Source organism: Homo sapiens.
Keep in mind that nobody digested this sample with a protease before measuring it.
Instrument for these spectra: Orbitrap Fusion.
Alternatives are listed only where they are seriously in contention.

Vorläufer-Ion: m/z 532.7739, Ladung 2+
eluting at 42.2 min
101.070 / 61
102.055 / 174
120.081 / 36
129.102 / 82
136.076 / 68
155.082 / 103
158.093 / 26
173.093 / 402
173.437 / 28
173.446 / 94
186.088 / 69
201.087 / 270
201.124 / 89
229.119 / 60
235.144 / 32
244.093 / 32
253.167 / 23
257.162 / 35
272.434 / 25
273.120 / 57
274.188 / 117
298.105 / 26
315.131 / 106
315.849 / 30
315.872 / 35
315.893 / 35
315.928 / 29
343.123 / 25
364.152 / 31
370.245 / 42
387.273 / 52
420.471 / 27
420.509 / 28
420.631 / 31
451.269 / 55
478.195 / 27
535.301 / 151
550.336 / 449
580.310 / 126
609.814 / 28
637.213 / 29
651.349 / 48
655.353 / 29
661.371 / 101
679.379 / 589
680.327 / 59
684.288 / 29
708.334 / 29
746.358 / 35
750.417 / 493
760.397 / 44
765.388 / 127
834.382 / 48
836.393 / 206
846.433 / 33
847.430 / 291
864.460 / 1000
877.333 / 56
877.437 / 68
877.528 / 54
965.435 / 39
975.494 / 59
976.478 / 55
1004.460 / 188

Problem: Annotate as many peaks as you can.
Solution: 864.460 (y7), 679.379 (y5), 750.417 (y6), 550.336 (y4), 173.093 (a2), 847.430 (y7-NH3), 201.087 (b2), 102.055 (imm(E)), 274.188 (y2), 315.131 (b3), 661.371 (y5-H2O), 186.088 (internal-NA), 136.076 (imm(Y)), 975.494 (y8-H2O), 976.478 (y8-NH3), 387.273 (y3), 370.245 (y3-NH3), 257.162 (y2-NH3), 244.093 (internal-EN), 364.152 (internal-AEY), 478.195 (internal-NAEY), 298.105 (b3-NH3), 158.093 (internal-NA-CO)

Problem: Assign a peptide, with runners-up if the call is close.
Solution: AENAEYLRV
Confidence: 99%